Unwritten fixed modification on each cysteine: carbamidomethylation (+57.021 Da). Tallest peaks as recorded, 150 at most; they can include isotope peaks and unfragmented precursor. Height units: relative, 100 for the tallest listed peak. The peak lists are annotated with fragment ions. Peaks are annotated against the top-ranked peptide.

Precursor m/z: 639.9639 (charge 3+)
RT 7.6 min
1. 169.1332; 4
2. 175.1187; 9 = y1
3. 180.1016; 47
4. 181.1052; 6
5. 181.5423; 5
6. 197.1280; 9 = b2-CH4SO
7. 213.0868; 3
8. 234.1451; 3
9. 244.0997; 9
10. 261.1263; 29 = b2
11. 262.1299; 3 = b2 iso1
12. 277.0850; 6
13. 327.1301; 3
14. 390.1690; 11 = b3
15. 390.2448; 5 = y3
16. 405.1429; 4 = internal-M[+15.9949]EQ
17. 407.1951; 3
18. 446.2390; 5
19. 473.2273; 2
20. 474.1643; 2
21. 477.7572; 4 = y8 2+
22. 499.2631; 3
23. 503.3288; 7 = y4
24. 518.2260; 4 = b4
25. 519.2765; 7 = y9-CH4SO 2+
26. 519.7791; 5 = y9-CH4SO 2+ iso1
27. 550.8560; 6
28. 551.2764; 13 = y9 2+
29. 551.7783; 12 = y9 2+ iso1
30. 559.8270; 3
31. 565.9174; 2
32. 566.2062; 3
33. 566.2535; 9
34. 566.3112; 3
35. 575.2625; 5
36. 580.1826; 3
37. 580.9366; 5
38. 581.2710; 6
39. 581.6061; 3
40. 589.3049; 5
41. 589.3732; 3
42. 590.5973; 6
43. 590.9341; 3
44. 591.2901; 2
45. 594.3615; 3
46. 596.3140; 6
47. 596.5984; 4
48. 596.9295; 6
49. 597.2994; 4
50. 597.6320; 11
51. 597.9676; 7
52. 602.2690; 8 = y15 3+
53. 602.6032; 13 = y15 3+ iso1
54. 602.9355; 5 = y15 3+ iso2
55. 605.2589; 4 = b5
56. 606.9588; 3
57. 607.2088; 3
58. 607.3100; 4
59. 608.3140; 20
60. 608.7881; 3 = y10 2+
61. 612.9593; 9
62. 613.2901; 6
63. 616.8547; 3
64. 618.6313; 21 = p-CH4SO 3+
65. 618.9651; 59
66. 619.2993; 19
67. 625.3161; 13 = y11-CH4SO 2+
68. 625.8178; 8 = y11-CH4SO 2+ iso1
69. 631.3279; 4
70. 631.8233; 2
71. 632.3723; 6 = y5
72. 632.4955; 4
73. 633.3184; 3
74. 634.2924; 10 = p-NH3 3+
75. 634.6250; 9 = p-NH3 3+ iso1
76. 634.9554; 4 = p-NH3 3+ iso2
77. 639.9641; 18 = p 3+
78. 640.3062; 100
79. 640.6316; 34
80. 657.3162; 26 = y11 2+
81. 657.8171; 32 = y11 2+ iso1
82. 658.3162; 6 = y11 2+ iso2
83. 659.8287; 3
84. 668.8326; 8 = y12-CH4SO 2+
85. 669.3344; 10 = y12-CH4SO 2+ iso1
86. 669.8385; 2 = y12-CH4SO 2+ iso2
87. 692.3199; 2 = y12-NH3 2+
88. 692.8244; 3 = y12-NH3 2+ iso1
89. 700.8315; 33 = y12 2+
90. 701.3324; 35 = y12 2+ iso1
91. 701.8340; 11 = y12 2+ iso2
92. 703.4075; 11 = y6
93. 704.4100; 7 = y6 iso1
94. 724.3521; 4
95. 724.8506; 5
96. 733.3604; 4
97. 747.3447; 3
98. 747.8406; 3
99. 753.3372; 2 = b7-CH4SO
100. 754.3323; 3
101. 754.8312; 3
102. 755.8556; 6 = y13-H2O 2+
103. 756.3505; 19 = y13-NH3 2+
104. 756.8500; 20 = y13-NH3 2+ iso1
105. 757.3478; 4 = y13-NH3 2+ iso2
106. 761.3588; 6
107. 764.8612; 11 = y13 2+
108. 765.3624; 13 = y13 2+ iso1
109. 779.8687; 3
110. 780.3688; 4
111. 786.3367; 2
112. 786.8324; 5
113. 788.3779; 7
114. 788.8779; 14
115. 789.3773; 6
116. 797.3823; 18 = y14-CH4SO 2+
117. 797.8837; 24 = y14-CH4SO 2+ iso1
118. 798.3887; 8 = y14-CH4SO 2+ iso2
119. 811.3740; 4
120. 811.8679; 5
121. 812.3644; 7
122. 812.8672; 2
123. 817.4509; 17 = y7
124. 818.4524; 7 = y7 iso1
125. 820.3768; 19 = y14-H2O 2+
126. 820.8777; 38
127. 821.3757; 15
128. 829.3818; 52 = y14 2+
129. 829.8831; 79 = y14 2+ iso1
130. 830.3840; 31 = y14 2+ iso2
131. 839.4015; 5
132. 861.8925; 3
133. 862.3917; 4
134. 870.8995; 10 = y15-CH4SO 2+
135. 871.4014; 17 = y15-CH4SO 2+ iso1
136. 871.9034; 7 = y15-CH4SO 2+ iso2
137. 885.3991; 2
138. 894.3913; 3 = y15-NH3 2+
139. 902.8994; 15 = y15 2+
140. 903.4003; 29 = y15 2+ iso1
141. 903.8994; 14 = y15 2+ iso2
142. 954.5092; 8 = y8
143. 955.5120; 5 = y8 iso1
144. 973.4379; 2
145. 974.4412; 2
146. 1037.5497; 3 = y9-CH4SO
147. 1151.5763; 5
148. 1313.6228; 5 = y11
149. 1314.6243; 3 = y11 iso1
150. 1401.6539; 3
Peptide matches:
* IM[+15.9949]EQSPDM[+15.9949]HNAEISKR (99%)
PTMs: oxidation on M2 and oxidation on M8 | Formula: C77H128N24O29S2 | Calculated monoisotopic mass: 1916.8720 Da | Share of listed intensity explained: 57% | Bond coverage: 14 of 15 | Precursor neutral mass: 1916.870 Da | Residues the ladder does not order: S14-K15

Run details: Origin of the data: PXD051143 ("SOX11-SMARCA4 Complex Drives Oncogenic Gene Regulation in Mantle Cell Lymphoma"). The origin of the sample is Homo sapiens. Sample conditions: strain: JVM2; material: nuclear protein extract; genotype: BioID2-SOX11 fusion; treatment: doxycycline 0.1 ug/mL and biotin 50 uM; time: 24 h; extract: streptavidin pull-down of biotinylated proteins. Proteins were proteolysed with trypsin. Instrument and fragmentation method: Orbitrap Fusion Lumos, HCD.